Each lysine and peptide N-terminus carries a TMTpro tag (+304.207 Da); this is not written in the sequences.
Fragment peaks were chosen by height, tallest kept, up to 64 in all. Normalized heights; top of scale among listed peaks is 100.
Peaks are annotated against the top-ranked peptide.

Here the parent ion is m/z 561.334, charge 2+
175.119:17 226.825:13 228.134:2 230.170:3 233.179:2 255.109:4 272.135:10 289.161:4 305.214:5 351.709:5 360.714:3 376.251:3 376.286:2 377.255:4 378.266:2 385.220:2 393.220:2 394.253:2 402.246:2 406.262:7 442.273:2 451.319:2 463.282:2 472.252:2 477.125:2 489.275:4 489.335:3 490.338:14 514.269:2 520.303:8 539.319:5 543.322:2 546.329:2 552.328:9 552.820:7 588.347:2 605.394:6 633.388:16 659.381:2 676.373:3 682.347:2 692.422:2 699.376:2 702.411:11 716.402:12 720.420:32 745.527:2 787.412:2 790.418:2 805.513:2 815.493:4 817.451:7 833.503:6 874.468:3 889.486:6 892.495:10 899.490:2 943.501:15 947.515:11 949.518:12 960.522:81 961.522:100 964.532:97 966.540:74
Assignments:
y1 +R: 175.119
y2 +N: 289.161
y3 +I: 402.246
y4 +S: 489.275
y6 +GL: 659.381
y7 +G: 716.402
b1 +T: 406.262
b2 +G: 463.282
b3 +G: 520.303
b4 +L: 633.388
b5 +S: 720.420
b6 +I: 833.503
y2-NH3: 272.135
y3-NH3: 385.220
y4-NH3: 472.252
y7-NH3: 699.376
b5-H2O: 702.411
b6-H2O: 815.493
a1: 378.266
a4: 605.394
a5: 692.422
a6: 805.513
parent-H2O 2+: 552.328
parent-NH3 2+: 552.820
internal GGL: 228.134
cleaved tag: 305.214
Ranked matches: {"TGGLSINR": "95%"}
Elemental formula: C41[13C]7H85N13[15N]2O15
Calculated monoisotopic mass: 1120.6525 Da
Bond coverage: 7 of 7
Source protein: TonB-dependent receptor (Bd1572, Q6MMQ4)
Location: 487-494
Organism: Bdellovibrio bacteriovorus
Measured neutral mass: 1120.653 Da
Residues the ladder does not order: none

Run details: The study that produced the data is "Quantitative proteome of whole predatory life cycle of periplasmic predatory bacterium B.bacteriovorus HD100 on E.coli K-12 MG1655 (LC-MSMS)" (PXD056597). Organism: Bdellovibrio bacteriovorus HD100. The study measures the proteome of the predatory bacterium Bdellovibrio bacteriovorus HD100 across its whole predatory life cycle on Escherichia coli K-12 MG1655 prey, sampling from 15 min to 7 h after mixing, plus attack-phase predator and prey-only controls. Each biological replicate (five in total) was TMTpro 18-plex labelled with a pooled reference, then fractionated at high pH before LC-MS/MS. Experimental condition: strain: HD100 and K-12 MG1655; material: cell pellet; genotype: wild type; medium: Ca/HEPES buffer. The peptides result from digestion with trypsin. MS used: Orbitrap Fusion Lumos.